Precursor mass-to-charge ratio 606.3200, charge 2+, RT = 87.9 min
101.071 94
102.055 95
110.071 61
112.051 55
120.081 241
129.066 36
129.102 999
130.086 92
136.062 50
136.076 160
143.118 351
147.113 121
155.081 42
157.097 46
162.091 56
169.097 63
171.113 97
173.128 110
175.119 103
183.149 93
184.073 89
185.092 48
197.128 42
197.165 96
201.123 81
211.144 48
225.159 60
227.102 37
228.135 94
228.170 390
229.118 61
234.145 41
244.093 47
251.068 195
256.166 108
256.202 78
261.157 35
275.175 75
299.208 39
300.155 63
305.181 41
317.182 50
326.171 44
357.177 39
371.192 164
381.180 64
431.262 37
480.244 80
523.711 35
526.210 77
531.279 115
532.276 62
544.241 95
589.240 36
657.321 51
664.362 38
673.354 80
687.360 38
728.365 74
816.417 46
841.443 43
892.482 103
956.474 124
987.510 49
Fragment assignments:
y_1	147.11
y_2	234.15
y_3	381.18
y_4	544.24
y_5	657.32
y_6	728.37
y_7	841.44
y_8	956.47
b_1	157.10
b_2	256.17
b_3	371.19
y_1-NH3	130.09
y_3-CH4SO	317.18
y_4-CH4SO	480.24
y_6-CH4SO	664.36
y_8-CH4SO	892.48
a_1	129.10
a_2	228.17
DL-CO internal	201.12
DL internal	229.12
DLA internal	300.16
immonium Y	136.08
Suggested sequence: [+57.0215]-VVDLAIYM[+15.9949]SK
Probability correct: 0.90
Alternatives: none
Chemical formula: C54H90N12O17S
Intensity explained: 49%
Bond coverage: 9 of 9
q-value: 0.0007
Observed mass: 1210.625 Da

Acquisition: Sampled organism(s): Chlorella vulgaris. The protease used was trypsin. Note that the data were acquired on Q Exactive with HCD fragmentation.